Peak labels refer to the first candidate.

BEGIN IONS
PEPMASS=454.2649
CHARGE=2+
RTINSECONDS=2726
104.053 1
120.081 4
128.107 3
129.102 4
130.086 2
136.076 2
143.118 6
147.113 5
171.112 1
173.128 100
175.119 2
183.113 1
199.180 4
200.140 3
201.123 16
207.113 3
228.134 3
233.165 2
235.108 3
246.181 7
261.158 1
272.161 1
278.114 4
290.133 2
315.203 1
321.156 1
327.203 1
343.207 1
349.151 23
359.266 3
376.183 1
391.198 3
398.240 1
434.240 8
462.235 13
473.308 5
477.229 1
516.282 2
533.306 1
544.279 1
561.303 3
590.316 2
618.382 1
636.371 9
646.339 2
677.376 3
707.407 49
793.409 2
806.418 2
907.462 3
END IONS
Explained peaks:
mz,ion
147.113,y1+
246.181,y2+
359.266,y3+
473.308,y4+
636.371,y5+
707.407,y6+
201.123,b2+
272.161,b3+
129.102,y1-H2O+
130.086,y1-NH3+
183.113,b2-H2O+
173.128,a2+
200.140,int. NI-CO
207.113,int. AY-CO
228.134,int. NI
235.108,int. AY
278.114,int. YN
327.203,int. NIV
349.151,int. AYN
391.198,int. YNI
462.235,int. IAYN
136.076,immonium Y
What it could be: {"SIAYNIVK": "99%"}
Mass error: -2.4 ppm
Bond coverage: 6 of 7
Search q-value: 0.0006
Protein: Retinoid isomerohydrolase (RPE65, Q16518)
Peptide ends: one end was not made by the enzyme
Stretches of unproven order: S1-I2

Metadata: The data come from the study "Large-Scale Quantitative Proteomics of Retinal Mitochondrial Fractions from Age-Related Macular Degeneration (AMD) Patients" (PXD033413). The sample derives from Homo sapiens. Protease used: trypsin. The instrument was Orbitrap Fusion Lumos.